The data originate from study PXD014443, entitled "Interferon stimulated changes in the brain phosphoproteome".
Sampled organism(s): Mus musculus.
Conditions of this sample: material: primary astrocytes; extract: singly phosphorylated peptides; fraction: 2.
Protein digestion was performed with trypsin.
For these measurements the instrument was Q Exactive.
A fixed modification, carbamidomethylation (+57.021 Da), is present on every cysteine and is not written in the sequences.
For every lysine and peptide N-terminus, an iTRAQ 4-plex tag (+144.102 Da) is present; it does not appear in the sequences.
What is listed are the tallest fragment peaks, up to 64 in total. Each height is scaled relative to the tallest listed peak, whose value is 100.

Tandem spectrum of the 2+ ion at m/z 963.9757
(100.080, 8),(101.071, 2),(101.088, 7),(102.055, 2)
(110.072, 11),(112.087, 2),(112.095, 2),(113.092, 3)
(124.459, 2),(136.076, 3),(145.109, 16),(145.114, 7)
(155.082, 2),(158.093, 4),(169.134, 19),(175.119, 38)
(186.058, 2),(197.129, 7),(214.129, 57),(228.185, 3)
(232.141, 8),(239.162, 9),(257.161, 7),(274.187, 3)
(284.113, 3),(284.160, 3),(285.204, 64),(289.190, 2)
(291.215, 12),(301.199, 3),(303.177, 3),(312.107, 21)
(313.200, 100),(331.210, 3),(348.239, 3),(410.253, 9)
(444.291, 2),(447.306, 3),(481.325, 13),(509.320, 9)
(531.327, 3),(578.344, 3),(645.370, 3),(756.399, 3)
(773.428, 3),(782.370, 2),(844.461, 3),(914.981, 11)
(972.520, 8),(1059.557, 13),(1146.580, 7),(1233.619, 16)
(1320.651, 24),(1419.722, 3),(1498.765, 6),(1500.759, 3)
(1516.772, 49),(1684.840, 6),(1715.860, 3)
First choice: S(ph)VPVSSSSGAAQNSGIVR
Assignment confidence: 0.99
Theoretical neutral mass: 1925.9330 Da
Error: +2.0 ppm
Bonds covered: 15 of 17
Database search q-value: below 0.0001
Protein: Protein NEDD1 (Nedd1, P33215)
Assigned peaks:
y1 175.12
y2 274.19
y4 444.29
y5 531.33
y6 645.37
y7 773.43
y8 844.46
y10 972.52
y11 1059.56
y12 1146.58
y13 1233.62
y14 1320.65
y15 1419.72
y16 1516.77
b1 312.11
y1-NH3 158.09
y2-NH3 257.16
y7-NH3 756.40
y16-H2O 1498.77
b2-H3PO4 313.20
b3-H3PO4 410.25
b4-H3PO4 509.32
a1 284.11
precursor-H3PO4 2+ 914.98
VP-CO internal 169.13
VP internal 197.13
PVS internal 284.16
immonium Q 101.07
immonium R-NH3 112.09
whole tag 145.11